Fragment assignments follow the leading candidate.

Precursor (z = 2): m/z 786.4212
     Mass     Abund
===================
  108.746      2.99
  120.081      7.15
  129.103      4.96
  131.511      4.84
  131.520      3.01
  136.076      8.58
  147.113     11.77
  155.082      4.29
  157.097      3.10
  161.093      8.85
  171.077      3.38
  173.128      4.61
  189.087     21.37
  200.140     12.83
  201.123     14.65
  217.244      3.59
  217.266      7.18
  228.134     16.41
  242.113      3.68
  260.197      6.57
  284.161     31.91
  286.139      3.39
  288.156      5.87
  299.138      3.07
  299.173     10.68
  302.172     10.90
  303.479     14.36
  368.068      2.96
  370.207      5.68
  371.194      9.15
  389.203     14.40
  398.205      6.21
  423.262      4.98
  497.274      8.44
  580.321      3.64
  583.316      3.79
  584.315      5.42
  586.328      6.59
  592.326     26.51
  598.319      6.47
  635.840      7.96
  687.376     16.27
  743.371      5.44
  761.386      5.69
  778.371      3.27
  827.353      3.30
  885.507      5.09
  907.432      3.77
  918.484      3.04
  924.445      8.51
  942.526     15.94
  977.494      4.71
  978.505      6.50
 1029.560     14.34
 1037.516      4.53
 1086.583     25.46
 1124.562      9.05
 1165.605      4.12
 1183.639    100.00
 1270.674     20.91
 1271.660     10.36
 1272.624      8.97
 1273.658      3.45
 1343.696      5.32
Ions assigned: 147.11: y1 +K | 260.20: y2 +L | 423.26: y3 +Y | 586.33: y4 +Y | 687.38: y5 +T | 885.51: y7 +VV | 942.53: y8 +G | 1029.56: y9 +S | 1086.58: y10 +G | 1183.64: y11 +P | 592.33: y11^2 | 1270.67: y12 +S | 635.84: y12^2 | 189.09: b2 +TS | 302.17: b3 +L | 389.20: b4 +S | 129.10: y1-H2O | 583.32: y11-H2O^2 | 171.08: b2-H2O | 284.16: b3-H2O | 371.19: b4-H2O | 161.09: a2 | 155.08: internal PG | 157.10: internal GV | 173.13: internal SL-CO | 201.12: internal SL | 242.11: internal SPG | 288.16: internal SLS | 299.14: internal PGSG | 398.21: internal PGSGV | 497.27: internal PGSGVV | 136.08: Imm-Y
Rank 1: TSLSPGSGVVTYYLK 99%
Mass error: +2.3 ppm | Share of listed intensity explained: 68% | Bonds covered: 12 of 14 | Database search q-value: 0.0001 | Precursor neutral mass: 1570.828 Da

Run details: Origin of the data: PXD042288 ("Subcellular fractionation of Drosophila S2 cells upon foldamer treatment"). Derived from Drosophila melanogaster. Recorded for this sample: material: cultured cells; medium: Schneider's Drosophila medium; time: 48 h. The protease used was trypsin. Mass spectrometer: Q Exactive HF. Fragmentation method: HCD.